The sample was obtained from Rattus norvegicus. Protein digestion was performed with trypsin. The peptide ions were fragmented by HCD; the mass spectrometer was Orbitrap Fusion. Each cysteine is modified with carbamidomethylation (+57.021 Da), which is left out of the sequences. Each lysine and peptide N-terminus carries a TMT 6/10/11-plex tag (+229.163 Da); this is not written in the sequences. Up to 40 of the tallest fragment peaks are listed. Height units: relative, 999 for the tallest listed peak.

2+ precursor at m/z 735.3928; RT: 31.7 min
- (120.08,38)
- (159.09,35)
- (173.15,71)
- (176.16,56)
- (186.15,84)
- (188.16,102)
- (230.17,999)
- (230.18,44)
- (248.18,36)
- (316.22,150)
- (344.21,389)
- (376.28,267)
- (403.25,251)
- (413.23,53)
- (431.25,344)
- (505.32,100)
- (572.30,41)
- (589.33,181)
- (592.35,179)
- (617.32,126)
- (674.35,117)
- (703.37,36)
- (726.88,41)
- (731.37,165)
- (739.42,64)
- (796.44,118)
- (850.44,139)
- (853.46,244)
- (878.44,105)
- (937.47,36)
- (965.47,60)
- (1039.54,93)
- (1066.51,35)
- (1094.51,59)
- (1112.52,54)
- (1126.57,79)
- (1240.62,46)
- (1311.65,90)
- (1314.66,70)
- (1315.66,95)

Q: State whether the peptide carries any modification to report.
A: No, none to report.

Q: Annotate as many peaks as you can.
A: 120.08 [imm. F]; 159.09 [imm. W]; 230.17 [whole tag]; 316.22 [a1]; 344.21 [b1]; 376.28 [y1]; 403.25 [a2]; 413.23 [b2-H2O]; 431.25 [b2]; 505.32 [y2]; 589.33 [a3]; 592.35 [y3]; 617.32 [b3]; 674.35 [b4]; 703.37 [a5]; 726.88 [precursor-NH3(2+)]; 731.37 [b5]; 739.42 [y4]; 796.44 [y5]; 850.44 [a6]; 853.46 [y6]; 878.44 [b6]; 937.47 [a7]; 965.47 [b7]; 1039.54 [y7]; 1066.51 [a8]; 1094.51 [b8]; 1126.57 [y8]

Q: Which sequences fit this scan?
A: NSWGGFSEK - 99%

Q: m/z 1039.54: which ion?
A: Assignment for m/z 1039.54: y7, i.e. the last 7 residues (WGGFSEK), charge 1+.